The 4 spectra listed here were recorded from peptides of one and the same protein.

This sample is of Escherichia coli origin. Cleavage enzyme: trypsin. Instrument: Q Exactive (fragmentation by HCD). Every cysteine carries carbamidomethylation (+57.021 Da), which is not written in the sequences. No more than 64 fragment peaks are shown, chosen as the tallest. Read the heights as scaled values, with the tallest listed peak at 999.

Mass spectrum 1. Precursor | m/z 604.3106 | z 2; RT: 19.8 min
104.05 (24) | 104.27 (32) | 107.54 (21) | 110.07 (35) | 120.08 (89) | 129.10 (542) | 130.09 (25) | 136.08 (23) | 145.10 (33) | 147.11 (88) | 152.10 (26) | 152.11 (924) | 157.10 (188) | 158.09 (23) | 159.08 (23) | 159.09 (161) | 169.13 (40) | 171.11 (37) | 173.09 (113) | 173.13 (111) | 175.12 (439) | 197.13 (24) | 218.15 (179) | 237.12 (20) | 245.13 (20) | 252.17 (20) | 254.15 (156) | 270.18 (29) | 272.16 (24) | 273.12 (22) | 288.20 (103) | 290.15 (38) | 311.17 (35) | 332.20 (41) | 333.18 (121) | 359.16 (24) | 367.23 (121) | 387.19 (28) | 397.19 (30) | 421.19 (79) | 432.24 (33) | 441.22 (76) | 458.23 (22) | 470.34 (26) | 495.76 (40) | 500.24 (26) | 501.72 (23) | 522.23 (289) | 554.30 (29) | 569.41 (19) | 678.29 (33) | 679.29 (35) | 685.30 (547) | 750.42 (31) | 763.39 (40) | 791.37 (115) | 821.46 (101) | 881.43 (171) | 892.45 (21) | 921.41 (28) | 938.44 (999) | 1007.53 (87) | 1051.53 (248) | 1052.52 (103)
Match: GVIGK(cr)YTMDR - 99%
Fragment assignments:
104.05 (24) <Imm-M> | 104.27 (32) <n/a> | 107.54 (21) <n/a> | 110.07 (35) <n/a> | 120.08 (89) <n/a> | 129.10 (542) <a2> | 130.09 (25) <n/a> | 136.08 (23) <Imm-Y> | 145.10 (33) <n/a> | 147.11 (88) <n/a> | 152.10 (26) <n/a> | 152.11 (924) <n/a> | 157.10 (188) <b2> | 158.09 (23) <y1-NH3> | 159.08 (23) <n/a> | 159.09 (161) <n/a> | 169.13 (40) <n/a> | 171.11 (37) <int IG> | 173.09 (113) <n/a> | 173.13 (111) <n/a> | 175.12 (439) <y1> | 197.13 (24) <n/a> | 218.15 (179) <n/a> | 237.12 (20) <n/a> | 245.13 (20) <n/a> | 252.17 (20) <b3-H2O> | 254.15 (156) <int GK(cr)> | 270.18 (29) <b3> | 272.16 (24) <n/a> | 273.12 (22) <y2-NH3> | 288.20 (103) <n/a> | 290.15 (38) <y2> | 311.17 (35) <n/a> | 332.20 (41) <n/a> | 333.18 (121) <n/a> | 359.16 (24) <n/a> | 367.23 (121) <int IGK(cr)> | 387.19 (28) <n/a> | 397.19 (30) <n/a> | 421.19 (79) <y3> | 432.24 (33) <n/a> | 441.22 (76) <y6 2+> | 458.23 (22) <n/a> | 470.34 (26) <n/a> | 495.76 (40) <n/a> | 500.24 (26) <n/a> | 501.72 (23) <n/a> | 522.23 (289) <y4> | 554.30 (29) <n/a> | 569.41 (19) <n/a> | 678.29 (33) <n/a> | 679.29 (35) <n/a> | 685.30 (547) <y5> | 750.42 (31) <n/a> | 763.39 (40) <n/a> | 791.37 (115) <n/a> | 821.46 (101) <n/a> | 881.43 (171) <y6> | 892.45 (21) <n/a> | 921.41 (28) <y7-NH3> | 938.44 (999) <y7> | 1007.53 (87) <n/a> | 1051.53 (248) <y8> | 1052.52 (103) <n/a>

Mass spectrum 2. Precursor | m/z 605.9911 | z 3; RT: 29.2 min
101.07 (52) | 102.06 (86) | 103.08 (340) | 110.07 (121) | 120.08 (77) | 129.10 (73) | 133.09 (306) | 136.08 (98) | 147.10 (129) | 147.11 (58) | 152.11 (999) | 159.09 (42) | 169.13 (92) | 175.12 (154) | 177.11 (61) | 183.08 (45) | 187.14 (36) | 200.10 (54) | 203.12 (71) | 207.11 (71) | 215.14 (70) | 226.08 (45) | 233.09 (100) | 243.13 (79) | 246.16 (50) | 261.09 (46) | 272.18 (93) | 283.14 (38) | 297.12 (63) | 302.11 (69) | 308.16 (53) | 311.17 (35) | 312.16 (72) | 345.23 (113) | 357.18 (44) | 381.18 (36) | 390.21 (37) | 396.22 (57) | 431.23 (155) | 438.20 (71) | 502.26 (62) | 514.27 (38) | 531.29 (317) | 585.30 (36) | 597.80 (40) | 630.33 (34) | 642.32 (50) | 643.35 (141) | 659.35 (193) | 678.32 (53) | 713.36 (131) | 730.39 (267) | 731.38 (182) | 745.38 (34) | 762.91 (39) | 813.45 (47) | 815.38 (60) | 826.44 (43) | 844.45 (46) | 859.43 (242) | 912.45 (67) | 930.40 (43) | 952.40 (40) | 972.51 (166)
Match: AYK(cr)AQTILEAQGEVAR - 99%
Fragment assignments:
101.07 (52) <Imm-Q> | 102.06 (86) <Imm-E> | 103.08 (340) <n/a> | 110.07 (121) <n/a> | 120.08 (77) <n/a> | 129.10 (73) <n/a> | 133.09 (306) <n/a> | 136.08 (98) <Imm-Y> | 147.10 (129) <n/a> | 147.11 (58) <n/a> | 152.11 (999) <n/a> | 159.09 (42) <n/a> | 169.13 (92) <n/a> | 175.12 (154) <y1> | 177.11 (61) <n/a> | 183.08 (45) <n/a> | 187.14 (36) <n/a> | 200.10 (54) <n/a> | 203.12 (71) <n/a> | 207.11 (71) <a2> | 215.14 (70) <n/a> | 226.08 (45) <n/a> | 233.09 (100) <n/a> | 243.13 (79) <n/a> | 246.16 (50) <y2> | 261.09 (46) <n/a> | 272.18 (93) <n/a> | 283.14 (38) <n/a> | 297.12 (63) <n/a> | 302.11 (69) <n/a> | 308.16 (53) <n/a> | 311.17 (35) <n/a> | 312.16 (72) <n/a> | 345.23 (113) <y3> | 357.18 (44) <b6-H2O 2+> | 381.18 (36) <n/a> | 390.21 (37) <n/a> | 396.22 (57) <int K(cr)AQ> | 431.23 (155) <b3> | 438.20 (71) <n/a> | 502.26 (62) <b4> | 514.27 (38) <y5-NH3> | 531.29 (317) <y5> | 585.30 (36) <n/a> | 597.80 (40) <n/a> | 630.33 (34) <b5> | 642.32 (50) <y6-NH3> | 643.35 (141) <n/a> | 659.35 (193) <y6> | 678.32 (53) <n/a> | 713.36 (131) <b6-H2O> | 730.39 (267) <y7> | 731.38 (182) <b6> | 745.38 (34) <n/a> | 762.91 (39) <n/a> | 813.45 (47) <n/a> | 815.38 (60) <n/a> | 826.44 (43) <b7-H2O> | 844.45 (46) <b7> | 859.43 (242) <y8> | 912.45 (67) <n/a> | 930.40 (43) <n/a> | 952.40 (40) <n/a> | 972.51 (166) <y9>

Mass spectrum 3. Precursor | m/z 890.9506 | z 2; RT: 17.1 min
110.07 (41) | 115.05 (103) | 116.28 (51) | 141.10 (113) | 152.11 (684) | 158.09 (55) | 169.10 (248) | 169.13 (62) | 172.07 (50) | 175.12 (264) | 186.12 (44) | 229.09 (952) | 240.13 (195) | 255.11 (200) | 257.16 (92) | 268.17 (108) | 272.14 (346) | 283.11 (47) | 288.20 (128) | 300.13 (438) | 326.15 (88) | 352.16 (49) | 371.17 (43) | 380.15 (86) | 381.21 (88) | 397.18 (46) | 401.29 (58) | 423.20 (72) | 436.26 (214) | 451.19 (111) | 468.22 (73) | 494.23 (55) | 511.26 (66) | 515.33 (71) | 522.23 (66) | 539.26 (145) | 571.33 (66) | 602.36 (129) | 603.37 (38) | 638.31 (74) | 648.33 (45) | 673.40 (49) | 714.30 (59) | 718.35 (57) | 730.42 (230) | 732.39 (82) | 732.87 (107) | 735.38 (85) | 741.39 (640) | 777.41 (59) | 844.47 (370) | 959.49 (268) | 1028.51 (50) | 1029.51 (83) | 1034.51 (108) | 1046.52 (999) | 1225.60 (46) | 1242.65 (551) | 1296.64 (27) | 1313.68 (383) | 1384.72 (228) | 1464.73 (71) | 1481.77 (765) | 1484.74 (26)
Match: GGNAPAAK(cr)SDNGASNLLR - 99%
Fragment assignments:
110.07 (41) <n/a> | 115.05 (103) <b2> | 116.28 (51) <n/a> | 141.10 (113) <int AP-CO> | 152.11 (684) <n/a> | 158.09 (55) <y1-NH3> | 169.10 (248) <int AP> | 169.13 (62) <n/a> | 172.07 (50) <int GN> | 175.12 (264) <y1> | 186.12 (44) <n/a> | 229.09 (952) <b3> | 240.13 (195) <int APA> | 255.11 (200) <n/a> | 257.16 (92) <n/a> | 268.17 (108) <int AK(cr)> | 272.14 (346) <a4> | 283.11 (47) <b4-NH3> | 288.20 (128) <y2> | 300.13 (438) <b4> | 326.15 (88) <n/a> | 352.16 (49) <n/a> | 371.17 (43) <n/a> | 380.15 (86) <b5-NH3> | 381.21 (88) <n/a> | 397.18 (46) <b5> | 401.29 (58) <y3> | 423.20 (72) <n/a> | 436.26 (214) <int PAAK(cr)> | 451.19 (111) <b6-NH3> | 468.22 (73) <b6> | 494.23 (55) <n/a> | 511.26 (66) <a7> | 515.33 (71) <y4> | 522.23 (66) <b7-NH3> | 539.26 (145) <b7> | 571.33 (66) <n/a> | 602.36 (129) <y5> | 603.37 (38) <n/a> | 638.31 (74) <int PAAK(cr)SD> | 648.33 (45) <n/a> | 673.40 (49) <y6> | 714.30 (59) <n/a> | 718.35 (57) <b8-NH3> | 730.42 (230) <y7> | 732.39 (82) <y14-H2O 2+> | 732.87 (107) <y14-NH3 2+> | 735.38 (85) <b8> | 741.39 (640) <y14 2+> | 777.41 (59) <n/a> | 844.47 (370) <y8> | 959.49 (268) <y9> | 1028.51 (50) <y10-H2O> | 1029.51 (83) <n/a> | 1034.51 (108) <n/a> | 1046.52 (999) <y10> | 1225.60 (46) <n/a> | 1242.65 (551) <y11> | 1296.64 (27) <n/a> | 1313.68 (383) <y12> | 1384.72 (228) <y13> | 1464.73 (71) <n/a> | 1481.77 (765) <y14> | 1484.74 (26) <n/a>

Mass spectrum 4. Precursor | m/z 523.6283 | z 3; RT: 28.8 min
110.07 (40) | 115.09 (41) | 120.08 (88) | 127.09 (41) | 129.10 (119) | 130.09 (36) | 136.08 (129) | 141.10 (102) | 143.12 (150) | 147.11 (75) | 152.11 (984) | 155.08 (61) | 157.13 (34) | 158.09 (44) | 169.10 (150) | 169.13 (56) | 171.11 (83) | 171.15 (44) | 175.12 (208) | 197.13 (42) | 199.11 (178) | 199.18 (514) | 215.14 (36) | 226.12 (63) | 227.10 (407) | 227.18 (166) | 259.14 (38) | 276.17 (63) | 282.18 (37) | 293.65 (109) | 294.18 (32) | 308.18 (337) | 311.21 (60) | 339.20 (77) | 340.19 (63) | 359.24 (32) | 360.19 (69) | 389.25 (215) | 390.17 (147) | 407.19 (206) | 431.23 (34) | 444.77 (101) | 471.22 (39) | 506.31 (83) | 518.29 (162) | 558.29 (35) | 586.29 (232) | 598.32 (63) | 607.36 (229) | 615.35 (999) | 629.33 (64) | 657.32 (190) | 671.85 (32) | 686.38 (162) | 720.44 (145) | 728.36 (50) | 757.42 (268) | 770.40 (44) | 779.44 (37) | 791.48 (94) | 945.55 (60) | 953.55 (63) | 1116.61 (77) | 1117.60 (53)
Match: LLPEYK(cr)AAPEITR - 99%
Fragment assignments:
110.07 (40) <n/a> | 115.09 (41) <n/a> | 120.08 (88) <n/a> | 127.09 (41) <n/a> | 129.10 (119) <n/a> | 130.09 (36) <n/a> | 136.08 (129) <Imm-Y> | 141.10 (102) <int AP-CO> | 143.12 (150) <n/a> | 147.11 (75) <n/a> | 152.11 (984) <n/a> | 155.08 (61) <n/a> | 157.13 (34) <n/a> | 158.09 (44) <y1-NH3> | 169.10 (150) <int AP> | 169.13 (56) <n/a> | 171.11 (83) <n/a> | 171.15 (44) <n/a> | 175.12 (208) <y1> | 197.13 (42) <int IT-H2O> | 199.11 (178) <int PE-CO> | 199.18 (514) <a2> | 215.14 (36) <int IT> | 226.12 (63) <n/a> | 227.10 (407) <int PE> | 227.18 (166) <b2> | 259.14 (38) <y2-NH3> | 276.17 (63) <y2> | 282.18 (37) <n/a> | 293.65 (109) <n/a> | 294.18 (32) <n/a> | 308.18 (337) <y5 2+> | 311.21 (60) <n/a> | 339.20 (77) <int K(cr)AA> | 340.19 (63) <int LPE> | 359.24 (32) <n/a> | 360.19 (69) <int YK(cr)> | 389.25 (215) <y3> | 390.17 (147) <int PEY> | 407.19 (206) <n/a> | 431.23 (34) <int YK(cr)A> | 444.77 (101) <n/a> | 471.22 (39) <n/a> | 506.31 (83) <n/a> | 518.29 (162) <y4> | 558.29 (35) <n/a> | 586.29 (232) <int PEYK(cr)> | 598.32 (63) <b5-H2O> | 607.36 (229) <n/a> | 615.35 (999) <y5> | 629.33 (64) <n/a> | 657.32 (190) <int PEYK(cr)A> | 671.85 (32) <y11 2+> | 686.38 (162) <y6> | 720.44 (145) <n/a> | 728.36 (50) <int PEYK(cr)AA> | 757.42 (268) <y7> | 770.40 (44) <n/a> | 779.44 (37) <n/a> | 791.48 (94) <n/a> | 945.55 (60) <n/a> | 953.55 (63) <y8> | 1116.61 (77) <y9> | 1117.60 (53) <n/a>

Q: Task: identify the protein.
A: Protein HflK (hflK, P0ABC8).

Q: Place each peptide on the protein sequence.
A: GVIGKYTMDR (194-203), AYKAQTILEAQGEVAR (292-307), LLPEYKAAPEITR (311-323), GGNAPAAKSDNGASNLLR (361-378).

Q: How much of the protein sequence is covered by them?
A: 57 of 419 amino acid residues (14%).